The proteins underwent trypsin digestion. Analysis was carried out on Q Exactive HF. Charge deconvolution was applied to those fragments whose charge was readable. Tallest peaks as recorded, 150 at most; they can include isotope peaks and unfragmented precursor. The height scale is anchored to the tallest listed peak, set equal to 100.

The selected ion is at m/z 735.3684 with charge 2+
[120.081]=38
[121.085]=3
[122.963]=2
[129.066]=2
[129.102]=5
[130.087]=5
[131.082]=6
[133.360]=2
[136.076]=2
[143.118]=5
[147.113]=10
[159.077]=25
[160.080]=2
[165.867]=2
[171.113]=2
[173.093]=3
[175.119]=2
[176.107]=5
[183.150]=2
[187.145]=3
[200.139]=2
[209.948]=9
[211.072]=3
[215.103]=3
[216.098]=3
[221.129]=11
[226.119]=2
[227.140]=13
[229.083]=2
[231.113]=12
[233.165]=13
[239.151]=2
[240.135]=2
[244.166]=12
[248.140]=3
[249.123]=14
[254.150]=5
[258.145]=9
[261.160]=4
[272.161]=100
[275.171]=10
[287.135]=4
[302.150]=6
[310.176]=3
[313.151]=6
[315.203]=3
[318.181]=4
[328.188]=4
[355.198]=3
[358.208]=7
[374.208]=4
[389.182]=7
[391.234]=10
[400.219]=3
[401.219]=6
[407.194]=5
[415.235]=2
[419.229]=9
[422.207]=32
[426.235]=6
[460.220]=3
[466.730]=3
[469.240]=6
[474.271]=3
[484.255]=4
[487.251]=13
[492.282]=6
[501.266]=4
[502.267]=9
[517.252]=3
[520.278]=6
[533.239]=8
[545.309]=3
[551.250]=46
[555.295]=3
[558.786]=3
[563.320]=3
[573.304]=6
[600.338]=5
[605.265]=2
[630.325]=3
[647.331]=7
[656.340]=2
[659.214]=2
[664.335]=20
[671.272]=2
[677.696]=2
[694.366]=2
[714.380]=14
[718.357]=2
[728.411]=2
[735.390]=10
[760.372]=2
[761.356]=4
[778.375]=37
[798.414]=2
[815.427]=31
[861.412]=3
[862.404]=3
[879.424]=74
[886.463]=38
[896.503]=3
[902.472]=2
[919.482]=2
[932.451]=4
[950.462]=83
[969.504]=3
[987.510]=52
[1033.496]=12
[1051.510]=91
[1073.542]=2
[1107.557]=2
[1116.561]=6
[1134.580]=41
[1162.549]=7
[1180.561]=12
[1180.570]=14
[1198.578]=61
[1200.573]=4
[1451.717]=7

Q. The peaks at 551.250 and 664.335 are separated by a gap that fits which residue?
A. gap=113.085; residue=leucine or isoleucine (L/I); residue mass=113.084

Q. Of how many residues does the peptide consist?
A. 13 amino acid residues.

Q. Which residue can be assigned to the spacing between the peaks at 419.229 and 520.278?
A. Spacing 101.049 -> threonine (T), residue mass 101.048.

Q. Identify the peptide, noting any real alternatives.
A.
* TGIFTATNIEM[Oxidation]QK 0.99

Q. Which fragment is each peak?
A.
- 120.081: imm F
- 121.085: imm F iso1
- 129.102: y1-H2O
- 130.087: y1-NH3
- 131.082: a2
- 143.118: internal GI-CO
- 147.113: y1
- 159.077: b2
- 160.080: b2 iso1
- 171.113: internal GI
- 173.093: internal TA
- 216.098: internal TN
- 221.129: internal FT-CO
- 231.113: internal FT-H2O
- 233.165: internal IF-CO
- 244.166: a3
- 249.123: internal FT
- 254.150: b3-H2O
- 258.145: y2-NH3
- 261.160: internal IF
- 272.161: b3
- 275.171: y2
- 287.135: internal ATN
- 318.181: internal GIF
- 358.208: y3-CH4SO
- 391.234: a4
- 400.219: internal ATNI
- 401.219: b4-H2O
- 419.229: b4
- 422.207: y3
- 466.730: y8-H2O^2+
- 487.251: y4-CH4SO
- 492.282: a5
- 502.267: b5-H2O
- 517.252: y9-H2O^2+
- 520.278: b5
- 533.239: y4-H2O
- 551.250: y4
- 573.304: b6-H2O
- 600.338: y5-CH4SO
- 647.331: y11-H2O^2+
- 656.340: y11^2+
- 664.335: y5
- 714.380: y6-CH4SO
- 760.372: y6-H2O
- 761.356: y6-NH3
- 778.375: y6
- 815.427: y7-CH4SO
- 861.412: y7-H2O
- 862.404: y7-NH3
- 879.424: y7
- 886.463: y8-CH4SO
- 919.482: b9
- 932.451: y8-H2O
- 950.462: y8
- 987.510: y9-CH4SO
- 1033.496: y9-H2O
- 1051.510: y9
- 1134.580: y10-CH4SO
- 1180.570: y10-H2O
- 1198.578: y10

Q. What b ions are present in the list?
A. b2, b3, b4, b5 and b9.